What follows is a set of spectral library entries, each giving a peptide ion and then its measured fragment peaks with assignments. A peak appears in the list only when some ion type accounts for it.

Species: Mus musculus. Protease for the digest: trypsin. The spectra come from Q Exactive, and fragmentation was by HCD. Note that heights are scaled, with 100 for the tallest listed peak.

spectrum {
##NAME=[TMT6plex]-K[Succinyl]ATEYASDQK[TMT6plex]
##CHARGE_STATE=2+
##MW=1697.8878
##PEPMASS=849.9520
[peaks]
(230.170,100) "tag ion"
(358.265,16) "y1-18"
(376.275,21) "y1"
(430.286,14) "a1"
(458.281,42) "b1"
(486.325,8) "y2-18"
(487.307,22) "y2-17"
(504.335,72) "y2"
(529.319,11) "b2"
(619.359,7) "y3"
(630.366,9) "b3"
(706.393,11) "y4"
(759.409,18) "b4"
(777.430,10) "y5"
(922.475,12) "b5"
(940.494,11) "y6"
(993.508,9) "b6"
(1170.586,7) "y8"
(1195.567,12) "b8"
(1241.622,11) "y9"
}
Chance of being right: 90%

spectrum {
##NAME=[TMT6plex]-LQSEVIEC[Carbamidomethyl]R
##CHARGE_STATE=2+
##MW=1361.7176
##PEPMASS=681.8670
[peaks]
(102.056,7) "imm E"
(112.087,10) "imm R-17"
(133.043,7) "imm C(cam)"
(158.093,21) "y1-17"
(175.119,39) "y1"
(230.170,100) "tag ion"
(315.260,26) "a1"
(318.124,23) "y2-17"
(335.150,83) "y2"
(343.255,35) "b1"
(471.314,22) "b2"
(558.346,11) "b3"
(659.392,13) "a4"
(676.344,15) "y5"
(687.388,66) "b4"
(758.460,8) "a5"
(786.457,47) "b5"
(892.420,13) "y7"
(899.541,19) "b6"
(1002.470,5) "y8-18"
(1003.455,7) "y8-17"
(1020.481,11) "y8"
(1028.585,13) "b7"
}
Chance of being right: 99%

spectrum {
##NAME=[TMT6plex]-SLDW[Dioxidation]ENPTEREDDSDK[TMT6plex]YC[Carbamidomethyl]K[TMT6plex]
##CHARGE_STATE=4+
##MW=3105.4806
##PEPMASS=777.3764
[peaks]
(230.170,100) "tag ion"
(317.202,12) "b1"
(376.276,22) "y1"
(430.287,12) "b2"
(528.819,47) "y4^2"
(536.306,9) "y2"
(545.314,75) "b3"
(629.847,31) "y6^2"
(687.360,17) "y7^2"
(699.368,15) "y3"
(763.384,23) "b4"
(800.389,8) "y9-18^2"
(854.731,8) "y16^3"
(892.426,12) "b5"
(924.907,11) "b13^2"
(925.410,18) "b13^2 13C"
(1006.466,18) "b6"
(1025.932,9) "b15^2"
}
Chance of being right: 90%